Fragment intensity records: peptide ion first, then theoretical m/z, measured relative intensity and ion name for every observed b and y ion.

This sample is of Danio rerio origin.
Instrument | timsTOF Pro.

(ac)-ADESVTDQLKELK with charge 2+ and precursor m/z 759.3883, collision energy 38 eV
358.124[91] b3
389.239[17] y3
445.157[56] b4
517.334[94] y4
630.419[65] y5
645.273[100] b6
758.477[17] y6
873.504[19] y7
974.552[78] y8
1001.442[43] b9
1160.652[57] y10

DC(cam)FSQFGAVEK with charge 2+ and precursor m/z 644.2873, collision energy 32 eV
276.065[100] b2
276.155[35] y2
375.224[29] y3
423.133[12] b3
446.261[13] y4
503.282[43] y5
510.165[6] b4
638.224[6] b5
650.351[16] y6
778.409[26] y7
842.314[16] b7
865.441[11] y8
913.351[21] b8
1012.419[5] b9
1012.510[11] y9

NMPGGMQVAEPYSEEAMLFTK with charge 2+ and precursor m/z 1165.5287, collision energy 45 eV
395.229[68] y3
457.186[100] b5
508.313[31] y4
588.227[72] b6
639.353[46] y5
710.391[57] y6
716.285[12] b7
815.354[17] b8
839.433[54] y7
886.391[17] b9
1015.434[57] b10
1055.508[12] y9
1218.571[12] y10
1315.624[50] y11
1444.667[17] y12

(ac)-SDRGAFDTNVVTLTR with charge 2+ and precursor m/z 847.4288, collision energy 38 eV
389.251[30] y3
401.178[83] b3
458.199[78] b4
529.237[32] b5
589.367[63] y5
676.305[67] b6
688.435[82] y6
791.332[100] b7
802.478[53] y7
892.380[17] b8
903.526[93] y8
1006.422[57] b9
1105.491[15] b10
1293.680[92] y12

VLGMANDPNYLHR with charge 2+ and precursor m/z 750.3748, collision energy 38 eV
270.181[72] b3
312.178[15] y2
401.222[45] b4
425.262[73] y3
472.259[18] b5
588.325[38] y4
701.329[17] b7
702.368[82] y5
798.381[20] b8
799.421[40] y6
914.448[62] y7
1028.491[98] y8
1075.488[47] b10
1099.528[100] y9
1188.572[67] b11
1230.568[17] y10
1287.590[15] y11

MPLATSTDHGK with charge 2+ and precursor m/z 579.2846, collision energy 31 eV
341.193[100] y3
342.185[70] b3
413.222[80] b4
456.220[17] y4
644.300[58] y6
745.348[40] y7
816.385[78] y8
817.376[50] b8
929.469[33] y9
1011.456[15] b10
1026.521[33] y10

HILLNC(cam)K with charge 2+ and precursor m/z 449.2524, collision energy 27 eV
251.150[97] b2
307.143[100] y2
364.234[10] b3
421.186[57] y3
477.318[51] b4
534.270[41] y4
591.361[53] b5
647.354[99] y5
760.439[35] y6

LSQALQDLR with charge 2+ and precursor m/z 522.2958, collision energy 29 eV
201.123[28] b2
288.203[43] y2
329.182[51] b3
400.219[65] b4
403.230[44] y3
513.303[21] b5
531.289[47] y4
644.373[24] y5
715.410[100] y6
843.468[47] y7
930.500[26] y8

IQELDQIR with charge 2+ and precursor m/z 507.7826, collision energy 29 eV
242.150[21] b2
288.203[28] y2
371.193[23] b3
416.262[6] y3
484.277[6] b4
531.289[34] y4
644.373[33] y5
773.415[100] y6
901.474[8] y7

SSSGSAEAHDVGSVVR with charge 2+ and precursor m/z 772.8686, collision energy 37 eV
373.256[51] y3
406.157[47] b5
460.288[24] y4
517.309[100] y5
606.237[10] b7
616.378[67] y6
677.274[43] b8
731.405[26] y7
814.333[42] b9
868.464[65] y8
929.360[16] b10
939.501[88] y9
1068.543[40] y10
1139.580[52] y11
1226.612[16] y12

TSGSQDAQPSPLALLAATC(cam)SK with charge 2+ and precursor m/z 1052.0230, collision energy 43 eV
246.108[39] b3
333.140[57] b4
394.175[60] y3
461.199[33] b5
495.223[67] y4
566.260[35] y5
576.226[15] b6
637.297[35] y6
647.263[85] b7
750.381[12] y7
775.322[100] b8
863.466[71] y8
934.503[54] y9
959.406[14] b10
1047.587[18] y10
1056.459[17] b11
1144.639[92] y11
1169.543[31] b12
1231.672[12] y12
1240.580[56] b13
1328.724[72] y13

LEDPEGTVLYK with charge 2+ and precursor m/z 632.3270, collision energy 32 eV
310.176[68] y2
358.161[98] b3
423.260[78] y3
455.214[20] b4
522.329[100] y4
623.376[42] y5
841.394[64] b8
906.493[48] y8
954.478[84] b9
1021.520[92] y9